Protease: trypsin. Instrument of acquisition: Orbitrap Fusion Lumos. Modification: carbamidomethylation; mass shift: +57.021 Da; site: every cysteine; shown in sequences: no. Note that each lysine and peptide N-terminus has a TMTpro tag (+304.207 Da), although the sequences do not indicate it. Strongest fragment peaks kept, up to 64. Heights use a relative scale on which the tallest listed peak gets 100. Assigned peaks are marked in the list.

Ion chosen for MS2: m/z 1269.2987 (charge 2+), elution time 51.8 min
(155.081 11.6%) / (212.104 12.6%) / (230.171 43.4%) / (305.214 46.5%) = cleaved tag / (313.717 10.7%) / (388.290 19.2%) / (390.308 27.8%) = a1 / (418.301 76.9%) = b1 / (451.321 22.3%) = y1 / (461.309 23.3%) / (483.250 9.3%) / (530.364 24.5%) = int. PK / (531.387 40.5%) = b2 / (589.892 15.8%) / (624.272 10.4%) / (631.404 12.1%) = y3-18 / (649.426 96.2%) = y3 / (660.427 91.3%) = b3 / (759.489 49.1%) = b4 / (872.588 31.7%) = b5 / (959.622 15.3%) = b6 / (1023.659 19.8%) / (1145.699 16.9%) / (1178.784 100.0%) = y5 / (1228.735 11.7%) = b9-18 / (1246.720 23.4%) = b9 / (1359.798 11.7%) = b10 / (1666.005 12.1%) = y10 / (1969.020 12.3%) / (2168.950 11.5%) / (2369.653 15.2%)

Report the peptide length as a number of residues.
15 amino acid residues.

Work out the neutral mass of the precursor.
2536.583 Da, i.e. (m/z − 1.00728) × 2.

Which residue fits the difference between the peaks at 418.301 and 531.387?
The peaks are 113.086 apart, matching leucine or isoleucine (L/I) with residue mass 113.084.

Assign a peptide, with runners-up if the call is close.
#1 LLEVLSGETLPKPTK [0.99]

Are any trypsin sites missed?
None.

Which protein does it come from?
Spectrin beta chain (Sptbn2, Q68FG2), residues 94 to 108.

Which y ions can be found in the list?
y1, y3, y5 and y10.

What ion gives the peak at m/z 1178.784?
That peak, m/z 1178.784, is y5: the last 5 residues (PKPTK), charge 1+.